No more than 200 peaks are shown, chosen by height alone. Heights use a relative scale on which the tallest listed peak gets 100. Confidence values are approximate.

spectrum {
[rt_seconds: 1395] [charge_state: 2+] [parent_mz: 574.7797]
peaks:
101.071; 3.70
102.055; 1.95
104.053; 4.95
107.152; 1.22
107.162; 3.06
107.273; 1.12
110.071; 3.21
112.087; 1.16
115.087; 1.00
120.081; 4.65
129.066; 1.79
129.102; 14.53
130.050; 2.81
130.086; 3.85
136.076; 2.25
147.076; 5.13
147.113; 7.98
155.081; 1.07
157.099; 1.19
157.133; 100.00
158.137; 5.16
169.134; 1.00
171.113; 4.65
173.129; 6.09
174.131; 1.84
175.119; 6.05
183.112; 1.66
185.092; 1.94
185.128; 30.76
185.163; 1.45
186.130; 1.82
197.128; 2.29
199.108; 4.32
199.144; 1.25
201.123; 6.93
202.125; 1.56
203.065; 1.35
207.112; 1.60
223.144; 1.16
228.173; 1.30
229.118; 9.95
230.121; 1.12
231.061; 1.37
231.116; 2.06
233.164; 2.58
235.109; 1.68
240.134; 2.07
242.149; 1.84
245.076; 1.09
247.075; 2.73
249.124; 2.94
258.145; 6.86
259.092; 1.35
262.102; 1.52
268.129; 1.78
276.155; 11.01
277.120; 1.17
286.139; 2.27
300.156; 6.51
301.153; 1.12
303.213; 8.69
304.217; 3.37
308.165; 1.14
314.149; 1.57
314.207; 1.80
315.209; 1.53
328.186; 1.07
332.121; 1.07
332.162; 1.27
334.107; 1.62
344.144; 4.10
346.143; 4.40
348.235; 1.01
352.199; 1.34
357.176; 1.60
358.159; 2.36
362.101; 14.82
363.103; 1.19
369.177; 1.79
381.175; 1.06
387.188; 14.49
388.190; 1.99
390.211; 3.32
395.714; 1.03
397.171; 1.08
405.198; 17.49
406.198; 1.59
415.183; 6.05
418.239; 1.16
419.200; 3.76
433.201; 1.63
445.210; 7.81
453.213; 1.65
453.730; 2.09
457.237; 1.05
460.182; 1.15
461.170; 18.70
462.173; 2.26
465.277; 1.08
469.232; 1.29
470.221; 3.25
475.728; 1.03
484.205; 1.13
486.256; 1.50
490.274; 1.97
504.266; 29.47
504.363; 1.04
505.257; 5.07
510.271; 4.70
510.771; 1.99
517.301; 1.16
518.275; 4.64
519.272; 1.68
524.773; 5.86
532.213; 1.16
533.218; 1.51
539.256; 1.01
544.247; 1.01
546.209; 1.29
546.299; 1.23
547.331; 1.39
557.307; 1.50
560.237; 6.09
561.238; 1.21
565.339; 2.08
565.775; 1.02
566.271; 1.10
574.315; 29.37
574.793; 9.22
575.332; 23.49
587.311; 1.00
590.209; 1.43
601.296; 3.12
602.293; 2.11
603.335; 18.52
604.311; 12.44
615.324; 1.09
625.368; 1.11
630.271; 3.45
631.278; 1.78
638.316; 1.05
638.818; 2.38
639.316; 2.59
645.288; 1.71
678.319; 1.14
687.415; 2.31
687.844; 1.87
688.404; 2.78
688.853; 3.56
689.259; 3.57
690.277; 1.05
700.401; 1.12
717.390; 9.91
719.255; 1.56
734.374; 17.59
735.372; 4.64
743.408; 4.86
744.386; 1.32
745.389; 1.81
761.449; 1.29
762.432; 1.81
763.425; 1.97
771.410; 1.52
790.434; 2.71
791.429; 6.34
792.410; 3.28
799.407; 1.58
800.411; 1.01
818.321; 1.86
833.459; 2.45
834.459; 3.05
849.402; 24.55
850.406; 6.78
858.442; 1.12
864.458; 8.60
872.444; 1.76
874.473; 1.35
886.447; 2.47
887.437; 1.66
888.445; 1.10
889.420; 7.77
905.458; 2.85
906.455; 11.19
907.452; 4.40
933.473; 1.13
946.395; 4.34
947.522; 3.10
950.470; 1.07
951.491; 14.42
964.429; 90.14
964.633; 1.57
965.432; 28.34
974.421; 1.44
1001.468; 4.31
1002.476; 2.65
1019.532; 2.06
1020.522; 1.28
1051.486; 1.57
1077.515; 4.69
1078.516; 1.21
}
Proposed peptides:
1) ALDDMVVEEK 0.99
PTMs: none
Chemical formula: C48H81N11O19S
Mass error: +1.5 ppm
Explained intensity: 56%
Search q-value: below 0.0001
Source protein: Type III restriction protein res subunit (Amuc_1522, B2ULF6)
Observed mass: 1147.545 Da
Order not fixed by the main ion series: none
Matched peaks: a2 157.133, y8 964.429, b2 185.128, y4 504.266, y8 13C 965.432, y7 849.402, internal DDMV 461.170, y5 603.335, y6 734.374, y3 405.198, internal DDM 362.101, y1-H2O 129.102, y3-H2O 387.188, y2 276.155, internal LD 229.118, y1 147.113, internal DMVV 445.210, internal LD-CO 201.123, y2-H2O 258.145, y7 13C 850.406, b3 300.156, b4 415.183, a2 13C 158.137, imm(M) 104.053, y9 1077.515, y6 13C 735.372, internal DMV 346.143, internal LDD 344.144, y1-NH3 130.086, internal DM 247.075, internal VEE 358.159, internal DDMV 13C 462.173, internal MV 231.116, y3-H2O 13C 388.190, imm(E) 102.055, b2 13C 186.130, b6 645.288, y3 13C 406.198, internal LD-CO 13C 202.125, y4-H2O 486.256, internal DD 231.061, internal DD-CO 203.065, internal EE 259.092, internal VV 199.144, y9 13C 1078.516, internal DDM 13C 363.103, internal LD 13C 230.121, precursor-NH3++ 566.271, b4-H2O 397.171, internal VVE 328.186, precursor-H2O++ 565.775, y9++ 539.256
Probably mixed in: GALDCLGVDKR/2 at m/z 573.80, with b2 129.066, y1 175.119, b3 242.149, y2 303.213, b4 357.176, y3 418.239, b5 460.182, y6 687.415

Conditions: This one is from Akkermansia muciniphila ATCC BAA-835. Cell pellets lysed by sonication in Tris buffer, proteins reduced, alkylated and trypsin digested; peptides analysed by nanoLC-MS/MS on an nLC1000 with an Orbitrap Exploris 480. Recorded for this sample: strain: MucT (ATCC BAA-835); material: cells; medium: basal medium; treatment: vehicle control; time: 21 h. Enzyme used for proteolysis: trypsin. Instrument: Orbitrap Exploris 480 (fragmentation by HCD).